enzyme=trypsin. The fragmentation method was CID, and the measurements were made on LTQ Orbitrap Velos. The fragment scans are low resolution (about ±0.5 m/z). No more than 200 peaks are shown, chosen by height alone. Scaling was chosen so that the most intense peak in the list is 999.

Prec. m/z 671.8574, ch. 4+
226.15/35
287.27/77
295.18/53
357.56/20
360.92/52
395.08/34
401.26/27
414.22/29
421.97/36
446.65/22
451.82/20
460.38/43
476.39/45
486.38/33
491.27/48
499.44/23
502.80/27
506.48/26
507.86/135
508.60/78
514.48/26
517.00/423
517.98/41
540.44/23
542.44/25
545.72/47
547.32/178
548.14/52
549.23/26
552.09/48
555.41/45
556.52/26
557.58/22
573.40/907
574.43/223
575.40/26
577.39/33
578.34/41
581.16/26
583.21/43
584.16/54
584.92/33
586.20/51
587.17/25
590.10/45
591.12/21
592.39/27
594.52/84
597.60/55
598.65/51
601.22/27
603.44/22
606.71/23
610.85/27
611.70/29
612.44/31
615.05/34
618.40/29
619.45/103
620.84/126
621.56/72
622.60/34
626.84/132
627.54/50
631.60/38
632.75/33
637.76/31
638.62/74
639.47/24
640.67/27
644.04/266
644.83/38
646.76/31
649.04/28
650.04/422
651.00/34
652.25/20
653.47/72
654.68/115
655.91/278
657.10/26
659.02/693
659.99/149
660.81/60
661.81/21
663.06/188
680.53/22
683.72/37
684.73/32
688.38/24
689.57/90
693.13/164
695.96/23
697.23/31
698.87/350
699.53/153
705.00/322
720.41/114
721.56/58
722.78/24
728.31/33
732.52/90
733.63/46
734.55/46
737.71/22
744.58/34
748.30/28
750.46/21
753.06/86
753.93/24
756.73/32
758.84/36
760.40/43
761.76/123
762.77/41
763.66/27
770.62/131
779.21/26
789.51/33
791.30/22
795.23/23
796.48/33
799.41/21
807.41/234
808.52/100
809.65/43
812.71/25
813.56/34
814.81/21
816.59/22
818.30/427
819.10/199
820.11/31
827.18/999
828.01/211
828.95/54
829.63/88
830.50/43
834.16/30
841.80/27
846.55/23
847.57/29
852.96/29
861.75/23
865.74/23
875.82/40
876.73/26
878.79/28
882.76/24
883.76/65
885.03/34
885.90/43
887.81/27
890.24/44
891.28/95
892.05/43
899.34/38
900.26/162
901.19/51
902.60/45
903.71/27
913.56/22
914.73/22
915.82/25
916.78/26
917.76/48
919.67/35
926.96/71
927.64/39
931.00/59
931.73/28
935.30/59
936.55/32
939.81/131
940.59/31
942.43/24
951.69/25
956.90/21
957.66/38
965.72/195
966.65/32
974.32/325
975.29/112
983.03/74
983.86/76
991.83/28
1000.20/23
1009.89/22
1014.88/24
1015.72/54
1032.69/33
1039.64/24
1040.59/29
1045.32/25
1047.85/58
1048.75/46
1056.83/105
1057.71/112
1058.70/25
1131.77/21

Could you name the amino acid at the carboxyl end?
Lysine, i.e. K.

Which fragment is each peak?
b10++ or y10++ (517.00), y6 (573.40), b17+++ (626.84), y12++ (654.68), b18+++ (655.91), b19+++ (705.00), y7 (720.41), y7 isotope (721.56), b14++ (770.62), y8 (807.41), y8 isotope (808.52), b15++ or y15++ (827.18), b17++ or y17++ (939.81), b18-H2O++ (974.32), b19++ (1056.83)

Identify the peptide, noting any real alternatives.
QGIIHGAELLDKTYLPQSFPSGQGK (secure)

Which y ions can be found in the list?
y6, y7, y8 and y12.

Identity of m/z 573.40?
It is y6 at m/z 573.40: the last 6 residues (PSGQGK), charge 1+.

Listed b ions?
b14, b17, b18 and b19.